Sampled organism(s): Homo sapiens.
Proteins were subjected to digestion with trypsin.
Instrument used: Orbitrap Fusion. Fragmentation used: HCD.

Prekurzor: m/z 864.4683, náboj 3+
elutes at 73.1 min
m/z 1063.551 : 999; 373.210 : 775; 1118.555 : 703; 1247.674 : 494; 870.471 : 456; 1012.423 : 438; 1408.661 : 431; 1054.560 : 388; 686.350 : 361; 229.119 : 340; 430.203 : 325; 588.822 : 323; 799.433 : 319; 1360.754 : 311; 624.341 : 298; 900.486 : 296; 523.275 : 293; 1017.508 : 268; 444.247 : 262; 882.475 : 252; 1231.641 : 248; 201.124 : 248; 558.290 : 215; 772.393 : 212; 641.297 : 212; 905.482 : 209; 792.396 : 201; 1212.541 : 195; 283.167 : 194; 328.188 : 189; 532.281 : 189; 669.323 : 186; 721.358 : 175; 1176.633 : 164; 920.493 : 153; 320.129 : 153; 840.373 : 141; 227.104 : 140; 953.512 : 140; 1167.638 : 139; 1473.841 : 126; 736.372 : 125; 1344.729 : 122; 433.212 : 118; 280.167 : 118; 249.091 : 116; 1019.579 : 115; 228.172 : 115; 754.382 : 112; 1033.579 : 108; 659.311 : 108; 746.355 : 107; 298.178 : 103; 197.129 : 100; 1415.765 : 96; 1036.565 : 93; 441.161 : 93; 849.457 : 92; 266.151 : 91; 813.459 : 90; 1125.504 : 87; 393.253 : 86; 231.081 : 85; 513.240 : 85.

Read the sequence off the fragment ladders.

Precursor m/z = 864.4683, charge = 3+, neutral mass = 2590.383 Da.

Take water plus a proton (19.018) as the start and read the y series from the C-terminus:
y? 373.210: +354.192 = an open gap
y? 444.247: +71.037 = A
y? 558.290: +114.043 = N
y? 686.350: +128.060 = Q
y? 799.433: +113.083 = L/I
y? 870.471: +71.038 = A
y? 1017.508: +147.037 = M(+15.99)
y? 1118.555: +101.047 = T
y? 1231.641: +113.086 = L/I
y? 1344.729: +113.088 = L/I
y? 1415.765: +71.036 = A
Remainder from the last y ion to MH+: 1175.63 = an open gap

In the b series, reading runs from the N-terminus and begins at a proton (1.007):
b2 229.119: +228.112 = perhaps D + L/I, or E + V, or M + P (order unknown)
b3 328.188: +99.069 = V
b? 813.459: +485.271 = an open gap
b? 900.486: +87.027 = S
b? 1063.551: +163.065 = Y
b? 1176.633: +113.082 = L/I
b? 1247.674: +71.041 = A
b? 1360.754: +113.080 = L/I
b? 1473.841: +113.087 = L/I

That gives <228.112>V<485.271>SYLALLTM[+15.9949]ALQNA<354.192>; these steps do not settle the rest. I and L are not distinguished.

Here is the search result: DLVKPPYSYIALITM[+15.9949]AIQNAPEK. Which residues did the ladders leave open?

- DL: calculated 228.111, observed 228.112
- KPPY: calculated 485.264, observed 485.271
- PEK: calculated 354.190, observed 354.192
Total: 2590.372 Da calculated, 2590.383 Da from the precursor.

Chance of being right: 99%
Peak identities:
  201.124 a2
  227.104 internal-PE
  228.172 internal-VK
  229.119 b2
  231.081 internal-TM[+15.9949]-H2O
  249.091 internal-TM[+15.9949]
  320.129 internal-TM[+15.9949]A
  328.188 b3
  373.210 y3
  433.212 internal-ITM[+15.9949]A
  444.247 y4
  523.275 b9-H2O^2
  532.281 b9^2
  558.290 y5
  588.822 b10^2
  624.341 b11^2
  669.323 y6-NH3
  686.350 y6
  721.358 internal-PPYSYI
  799.433 y7
  813.459 b7
  870.471 y8
  882.475 b8-H2O
  900.486 b8
  953.512 y9-CH4SO
  1017.508 y9
  1054.560 y10-CH4SO
  1063.551 b9
  1118.555 y10
  1167.638 y11-CH4SO
  1176.633 b10
  1231.641 y11
  1247.674 b11
  1344.729 y12
  1360.754 b12
  1415.765 y13
  1473.841 b13